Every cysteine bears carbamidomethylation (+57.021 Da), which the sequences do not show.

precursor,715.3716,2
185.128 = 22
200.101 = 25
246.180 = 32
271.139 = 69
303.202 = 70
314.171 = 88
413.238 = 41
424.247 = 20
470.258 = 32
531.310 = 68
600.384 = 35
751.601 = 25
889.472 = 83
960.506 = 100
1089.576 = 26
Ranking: {"AAQAQASSDAQLLR": 0.90}
Molecular formula: C58H100N20O22
Explained intensity: 39%
Backbone bonds with an ion: 4 of 13
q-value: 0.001
Source protein: DUF4124 domain-containing protein (PA5330, Q9HTM5)
Location: 87-100
Protein's organism: Pseudomonas aeruginosa
Observed mass: 1428.729 Da
Fragment assignments:
960.51	y_9
889.47	y_8
271.14	b_3
600.38	y_5

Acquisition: Sample from Pseudomonas aeruginosa PAO1. Experimental condition: material: cells; medium: M9 minimal medium; time: 16 h (mid-log phase). Peptides were generated by digestion with trypsin. For these measurements the instrument was Q Exactive.